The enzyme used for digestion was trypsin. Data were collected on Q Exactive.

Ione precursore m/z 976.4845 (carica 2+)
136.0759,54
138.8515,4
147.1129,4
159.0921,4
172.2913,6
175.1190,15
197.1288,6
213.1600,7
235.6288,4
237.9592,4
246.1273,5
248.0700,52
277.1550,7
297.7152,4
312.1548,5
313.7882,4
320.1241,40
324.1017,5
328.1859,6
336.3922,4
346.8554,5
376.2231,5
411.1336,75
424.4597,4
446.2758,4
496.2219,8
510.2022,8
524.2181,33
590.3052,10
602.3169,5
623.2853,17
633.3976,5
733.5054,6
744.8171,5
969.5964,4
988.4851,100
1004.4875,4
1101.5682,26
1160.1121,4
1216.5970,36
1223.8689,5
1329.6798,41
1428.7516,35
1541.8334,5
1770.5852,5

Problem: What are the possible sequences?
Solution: SC(+57.02)YIVIDIPTAEWSAAR
Confidence in the match: secure

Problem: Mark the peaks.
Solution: 175.1190 (y1); 590.3052 (y5); 988.4851 (y9); 1101.5682 (y10); 1216.5970 (y11); 1329.6798 (y12); 1428.7516 (y13); 1541.8334 (y14); 248.0700 (b2); 411.1336 (b3); 524.2181 (b4); 623.2853 (b5); 496.2219 (a4); 213.1600 (int IV); 277.1550 (int YI); 324.1017 (int C(+57.02)Y); 328.1859 (int VID); 376.2231 (int YIV); 136.0759 (Imm-Y); 159.0921 (Imm-W)

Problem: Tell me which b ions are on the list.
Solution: b2, b3, b4 and b5.